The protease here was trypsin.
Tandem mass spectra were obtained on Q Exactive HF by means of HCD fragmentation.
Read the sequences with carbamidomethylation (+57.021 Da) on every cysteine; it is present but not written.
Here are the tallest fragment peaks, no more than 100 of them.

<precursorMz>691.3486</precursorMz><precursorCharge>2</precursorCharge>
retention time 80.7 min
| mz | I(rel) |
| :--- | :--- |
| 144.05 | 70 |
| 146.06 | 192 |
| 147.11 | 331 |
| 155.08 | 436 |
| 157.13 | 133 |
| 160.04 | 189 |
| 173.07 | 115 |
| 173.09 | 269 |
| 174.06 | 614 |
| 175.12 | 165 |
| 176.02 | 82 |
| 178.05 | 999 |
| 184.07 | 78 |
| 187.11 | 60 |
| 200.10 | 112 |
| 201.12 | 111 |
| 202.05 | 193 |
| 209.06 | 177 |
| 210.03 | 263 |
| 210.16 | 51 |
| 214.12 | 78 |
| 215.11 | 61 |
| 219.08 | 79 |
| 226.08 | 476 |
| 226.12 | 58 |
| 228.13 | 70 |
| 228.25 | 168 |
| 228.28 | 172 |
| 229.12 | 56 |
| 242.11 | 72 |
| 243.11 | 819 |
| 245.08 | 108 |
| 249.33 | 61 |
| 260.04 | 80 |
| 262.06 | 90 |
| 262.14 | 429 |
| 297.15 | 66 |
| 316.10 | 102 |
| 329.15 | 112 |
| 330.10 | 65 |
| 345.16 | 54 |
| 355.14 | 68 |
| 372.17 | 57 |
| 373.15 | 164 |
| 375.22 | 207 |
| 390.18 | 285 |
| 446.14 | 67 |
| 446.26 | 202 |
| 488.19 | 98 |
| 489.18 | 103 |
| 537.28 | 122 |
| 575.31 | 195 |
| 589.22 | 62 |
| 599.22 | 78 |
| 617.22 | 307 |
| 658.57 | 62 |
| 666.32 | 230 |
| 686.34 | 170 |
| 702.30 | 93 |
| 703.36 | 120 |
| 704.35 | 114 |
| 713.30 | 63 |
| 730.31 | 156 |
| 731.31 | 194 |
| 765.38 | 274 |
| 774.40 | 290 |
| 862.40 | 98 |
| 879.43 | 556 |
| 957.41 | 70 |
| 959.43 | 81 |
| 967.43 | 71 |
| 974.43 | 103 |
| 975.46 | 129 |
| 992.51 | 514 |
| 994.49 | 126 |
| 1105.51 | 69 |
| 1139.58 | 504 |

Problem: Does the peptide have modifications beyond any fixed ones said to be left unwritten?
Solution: No, none.

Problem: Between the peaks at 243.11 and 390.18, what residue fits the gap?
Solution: The spacing comes out at 147.07. That corresponds to phenylalanine (F), residue mass 147.07.

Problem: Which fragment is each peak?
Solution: 175.12 y1 +R | 537.28 y4 +NTF | 666.32 y5 +E | 765.38 y6 +V | 879.43 y7 +N | 992.51 y8 +L | 1139.58 y9 +F | 243.11 b2 +NQ | 390.18 b3 +F | 862.40 y7-NH3 | 226.08 b2-NH3 | 372.17 b3-H2O | 373.15 b3-NH3 | 215.11 a2

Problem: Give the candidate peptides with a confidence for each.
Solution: NQFLNVENTFR
Est. probability: 0.99

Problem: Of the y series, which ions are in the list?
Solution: y1, y4, y5, y6, y7, y8 and y9.

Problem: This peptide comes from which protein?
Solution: Pentatricopeptide repeat-containing protein 2, mitochondrial-like (LOC112455524, A0A6J1PWS4, Temnothorax curvispinosus), residues 52 to 62.